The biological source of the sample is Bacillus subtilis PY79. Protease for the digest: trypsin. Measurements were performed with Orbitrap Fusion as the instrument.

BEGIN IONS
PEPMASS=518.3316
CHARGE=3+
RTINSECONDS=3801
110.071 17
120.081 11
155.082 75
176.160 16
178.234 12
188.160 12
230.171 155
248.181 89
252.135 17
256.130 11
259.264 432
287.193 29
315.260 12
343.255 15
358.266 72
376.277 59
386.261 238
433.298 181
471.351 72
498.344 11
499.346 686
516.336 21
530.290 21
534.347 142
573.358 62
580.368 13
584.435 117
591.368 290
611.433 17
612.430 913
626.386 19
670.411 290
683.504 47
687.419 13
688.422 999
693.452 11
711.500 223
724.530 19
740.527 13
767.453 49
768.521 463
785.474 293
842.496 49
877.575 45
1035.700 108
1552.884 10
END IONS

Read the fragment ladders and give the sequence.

The precursor at m/z 518.3316, charge 3+, has a neutral mass of 1551.973 Da.

Start at 19.018 (water plus a proton) and follow the y series from the C-terminus:
y1 376.277: +357.259 = K(+229.16)
y2 433.298: +57.021 = G
y3 534.347: +101.049 = T
y4 591.368: +57.021 = G
y5 688.422: +97.054 = P
y6 785.474: +97.052 = P
y7 842.496: +57.022 = G
Between the last y ion and the whole peptide (MH+): 710.48 = a gap of unknown composition

Beginning at a proton (1.007), read the b ions from the N-terminus:
b1 287.193: +286.186 = G with the terminal +229.16
b2 386.261: +99.068 = V
b3 499.346: +113.085 = L/I
b4 612.430: +113.084 = L/I
b5 711.500: +99.070 = V
b6 768.521: +57.021 = G

Answer: the peptide is [TMT6plex]-GVLLVGPPGTGK[TMT6plex], with calculated mass 1551.975 Da. The ladders do not distinguish L from I.

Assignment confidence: very high
Peak labels:
155.082 GP internal
230.171 whole tag
252.135 GPP internal
256.130 PGT internal
287.193 b1
358.266 a2
376.277 y1
386.261 b2
433.298 y2
471.351 a3
499.346 b3
516.336 y3-H2O
534.347 y3
573.358 y4-H2O
584.435 a4
591.368 y4
612.430 b4
670.411 y5-H2O
683.504 a5
688.422 y5
711.500 b5
740.527 a6
768.521 b6
785.474 y6
842.496 y7